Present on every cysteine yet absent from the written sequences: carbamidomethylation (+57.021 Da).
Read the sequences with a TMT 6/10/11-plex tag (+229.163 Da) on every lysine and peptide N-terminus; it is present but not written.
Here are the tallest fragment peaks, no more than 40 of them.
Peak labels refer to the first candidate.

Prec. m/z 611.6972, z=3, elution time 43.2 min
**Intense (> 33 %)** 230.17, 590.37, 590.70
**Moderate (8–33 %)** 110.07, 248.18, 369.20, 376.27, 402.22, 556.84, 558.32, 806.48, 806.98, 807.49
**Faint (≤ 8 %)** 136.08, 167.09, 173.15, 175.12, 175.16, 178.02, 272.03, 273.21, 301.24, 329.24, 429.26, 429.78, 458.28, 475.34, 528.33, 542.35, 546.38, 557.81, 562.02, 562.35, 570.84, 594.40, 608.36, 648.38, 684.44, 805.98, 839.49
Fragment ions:
590.70 → precursor-64^3 13C
590.37 → precursor-64^3
230.17 → tag ion
402.22 → b_2
376.27 → y_1
475.34 → y_2
570.84 → b_7^2
546.38 → y_3
458.28 → b_5^2
429.78 → b_4^2
Peptide: GDVKGPQM(ox)AVK
Probability correct: 90%
Mods: oxidation on M8; Calculated mass: 1832.0798 Da; Mass error: -5.5 ppm; Share of listed intensity explained: 56%; Bond coverage: 7 of 10; Protein's organism: Mus musculus; Measured neutral mass: 1832.070 Da

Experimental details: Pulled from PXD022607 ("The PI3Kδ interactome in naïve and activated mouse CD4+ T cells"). The sample was taken from Mus musculus. Recorded for this sample: material: CD4+ T cell blasts; extract: streptavidin affinity purification; mixed: p110δ-AviTag vs control pull-down, unstimulated vs TCR-stimulated. The proteins had been digested by trypsin. MS2 spectra: HCD, acquired on Q Exactive Plus.